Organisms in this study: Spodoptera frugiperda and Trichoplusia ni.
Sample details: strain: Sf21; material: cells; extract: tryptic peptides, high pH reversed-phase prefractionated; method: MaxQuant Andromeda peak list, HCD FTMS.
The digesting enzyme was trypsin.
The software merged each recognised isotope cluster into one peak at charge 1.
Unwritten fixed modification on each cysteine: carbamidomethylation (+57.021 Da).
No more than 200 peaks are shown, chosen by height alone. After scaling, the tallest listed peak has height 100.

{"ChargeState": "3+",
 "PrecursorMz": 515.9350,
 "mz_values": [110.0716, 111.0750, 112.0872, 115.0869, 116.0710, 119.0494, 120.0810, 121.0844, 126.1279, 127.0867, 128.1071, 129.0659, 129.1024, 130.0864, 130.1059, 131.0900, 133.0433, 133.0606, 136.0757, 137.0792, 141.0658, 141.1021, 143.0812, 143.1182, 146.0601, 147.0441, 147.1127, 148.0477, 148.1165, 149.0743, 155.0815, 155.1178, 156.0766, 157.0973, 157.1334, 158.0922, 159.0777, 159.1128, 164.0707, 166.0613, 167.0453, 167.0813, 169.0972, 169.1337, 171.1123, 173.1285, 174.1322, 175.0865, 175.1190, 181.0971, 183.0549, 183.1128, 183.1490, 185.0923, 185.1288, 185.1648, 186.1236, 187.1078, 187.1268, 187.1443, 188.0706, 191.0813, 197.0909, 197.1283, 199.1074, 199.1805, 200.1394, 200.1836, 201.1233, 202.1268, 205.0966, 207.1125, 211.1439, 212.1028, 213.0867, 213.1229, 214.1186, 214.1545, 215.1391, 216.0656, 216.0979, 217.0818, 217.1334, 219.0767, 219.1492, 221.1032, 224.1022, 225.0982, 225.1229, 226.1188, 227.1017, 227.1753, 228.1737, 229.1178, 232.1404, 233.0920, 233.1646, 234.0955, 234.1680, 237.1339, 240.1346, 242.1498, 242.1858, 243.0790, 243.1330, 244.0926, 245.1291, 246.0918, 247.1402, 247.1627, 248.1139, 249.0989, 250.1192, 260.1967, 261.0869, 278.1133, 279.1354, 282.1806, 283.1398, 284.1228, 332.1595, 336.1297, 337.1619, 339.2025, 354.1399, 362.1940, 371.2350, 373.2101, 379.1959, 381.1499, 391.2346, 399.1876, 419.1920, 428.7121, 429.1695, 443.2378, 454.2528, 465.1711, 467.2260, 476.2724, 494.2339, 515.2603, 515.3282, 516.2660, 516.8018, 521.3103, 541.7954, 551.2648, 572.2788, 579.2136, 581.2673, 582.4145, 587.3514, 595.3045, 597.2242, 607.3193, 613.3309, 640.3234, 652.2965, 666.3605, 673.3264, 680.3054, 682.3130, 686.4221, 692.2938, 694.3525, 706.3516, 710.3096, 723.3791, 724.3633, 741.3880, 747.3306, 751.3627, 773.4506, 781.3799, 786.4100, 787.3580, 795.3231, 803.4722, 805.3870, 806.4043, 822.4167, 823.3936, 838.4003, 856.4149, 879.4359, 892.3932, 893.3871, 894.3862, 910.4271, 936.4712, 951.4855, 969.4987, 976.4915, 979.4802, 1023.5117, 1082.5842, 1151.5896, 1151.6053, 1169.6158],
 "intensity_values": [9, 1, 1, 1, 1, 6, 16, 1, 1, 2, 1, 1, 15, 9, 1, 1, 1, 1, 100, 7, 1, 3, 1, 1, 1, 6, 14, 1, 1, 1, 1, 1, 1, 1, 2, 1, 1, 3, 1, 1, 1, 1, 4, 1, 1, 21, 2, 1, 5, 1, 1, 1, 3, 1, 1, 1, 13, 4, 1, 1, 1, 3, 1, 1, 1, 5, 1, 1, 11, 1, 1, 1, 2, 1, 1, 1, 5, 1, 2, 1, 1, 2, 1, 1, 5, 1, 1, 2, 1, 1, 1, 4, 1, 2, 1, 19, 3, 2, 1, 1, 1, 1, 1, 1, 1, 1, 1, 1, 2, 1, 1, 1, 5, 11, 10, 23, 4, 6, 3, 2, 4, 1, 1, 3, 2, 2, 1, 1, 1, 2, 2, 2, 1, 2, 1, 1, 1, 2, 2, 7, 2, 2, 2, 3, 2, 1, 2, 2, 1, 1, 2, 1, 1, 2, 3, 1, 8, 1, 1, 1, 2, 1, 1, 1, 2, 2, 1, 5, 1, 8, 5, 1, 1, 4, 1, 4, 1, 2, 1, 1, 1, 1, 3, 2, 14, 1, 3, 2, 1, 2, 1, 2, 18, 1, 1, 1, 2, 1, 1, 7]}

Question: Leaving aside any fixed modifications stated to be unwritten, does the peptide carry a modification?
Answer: No, none.

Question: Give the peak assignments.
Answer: 147.1127 -> y(1) +K, 260.1967 -> y(2) +L, 476.2724 -> y(4) +SE, 613.3309 -> y(5) +H, 741.3880 -> y(6) +Q, 856.4149 -> y(7) +D, 428.7121 -> y(7)++, 969.4987 -> y(8) +L, 1082.5842 -> y(9) +L, 541.7954 -> y(9)++, 1169.6158 -> y(10) +S, 278.1133 -> b(2) +YN, 129.1024 -> y(1)-H2O, 130.0864 -> y(1)-NH3, 242.1858 -> y(2)-H2O, 723.3791 -> y(6)-H2O, 724.3633 -> y(6)-NH3, 362.1940 -> y(6)-H2O++, 838.4003 -> y(7)-H2O, 951.4855 -> y(8)-H2O, 1151.6053 -> y(10)-H2O, 261.0869 -> b(2)-NH3, 250.1192 -> a(2), 159.1128 -> int VS-CO, 169.0972 -> int VS-H2O, 173.1285 -> int SL-CO, 183.1128 -> int SL-H2O, 186.1236 -> int NV-CO, 187.1078 -> int VS, 199.1805 -> int LL-CO, 201.1233 -> int SL, 214.1186 -> int NV, 215.1391 -> int EL-CO, 216.0979 -> int DQ-CO, 217.0818 -> int SE, 225.0982 -> int HS, 225.1229 -> int EL-H2O, 227.1753 -> int LL, 229.1178 -> int LD, 243.1330 -> int EL, 244.0926 -> int DQ, 336.1297 -> int HSE-H2O, 354.1399 -> int HSE, 381.1499 -> int DQH, 467.2260 -> int HSEL, 494.2339 -> int LDQH, 110.0716 -> immonium H, 136.0757 -> immonium Y, 111.0750 -> immonium H M+1, 130.1059 -> y(1)-H2O M+1, 131.0900 -> y(1)-NH3 M+1, 137.0792 -> immonium Y M+1, 148.1165 -> y(1) M+1, 174.1322 -> int SL-CO M+1, 187.1268 -> int NV-CO M+1, 200.1836 -> int LL-CO M+1, 202.1268 -> int SL M+1

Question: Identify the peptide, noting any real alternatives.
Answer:
#1 YNVSLLDQHSELK (0.99)

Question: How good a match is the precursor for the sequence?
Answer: theoretical_mz=515.9351; error=-0.2 ppm.

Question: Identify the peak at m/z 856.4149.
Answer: m/z 856.4149 represents y(7), namely the last 7 residues (DQHSELK), charge 1+.